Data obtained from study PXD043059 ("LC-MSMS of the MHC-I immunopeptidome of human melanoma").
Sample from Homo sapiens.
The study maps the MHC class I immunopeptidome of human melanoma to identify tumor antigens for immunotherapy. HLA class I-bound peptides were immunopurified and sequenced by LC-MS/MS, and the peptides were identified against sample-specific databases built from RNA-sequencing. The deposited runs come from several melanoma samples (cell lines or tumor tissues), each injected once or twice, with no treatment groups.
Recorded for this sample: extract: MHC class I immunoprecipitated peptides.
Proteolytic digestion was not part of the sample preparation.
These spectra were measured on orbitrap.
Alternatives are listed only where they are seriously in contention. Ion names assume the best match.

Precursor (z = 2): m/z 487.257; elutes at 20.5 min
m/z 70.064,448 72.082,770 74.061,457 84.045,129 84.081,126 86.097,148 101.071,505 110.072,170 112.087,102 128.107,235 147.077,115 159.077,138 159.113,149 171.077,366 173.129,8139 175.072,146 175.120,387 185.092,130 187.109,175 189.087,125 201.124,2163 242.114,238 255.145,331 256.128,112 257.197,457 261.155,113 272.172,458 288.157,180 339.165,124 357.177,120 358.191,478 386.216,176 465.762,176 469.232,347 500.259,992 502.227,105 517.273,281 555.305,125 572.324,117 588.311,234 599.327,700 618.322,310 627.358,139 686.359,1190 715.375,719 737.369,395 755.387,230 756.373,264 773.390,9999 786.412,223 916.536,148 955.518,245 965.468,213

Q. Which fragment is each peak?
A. Imm-P at 70.06; Imm-V at 72.08; a1 at 74.06; Imm-R-17 at 112.09; int. SS-28 at 147.08; int. VS-28 at 159.11; a2 at 173.13; int. SS at 175.07; y1 at 175.12; int. VS at 187.11; b2 at 201.12; y2-17 at 255.15; y2 at 272.17; b3 at 288.16; b4-18 at 357.18; y3 at 386.22; y4 at 500.26; y5 at 599.33; y6 at 686.36; y7-18 at 755.39; y7 at 773.39

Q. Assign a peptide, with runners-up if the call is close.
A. TVSSVNNPR
Match confidence: 99%
Other contenders: none close

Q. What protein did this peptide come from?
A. Protein PAT1 homolog 1 (PATL1, Q86TB9), residues 486 to 494.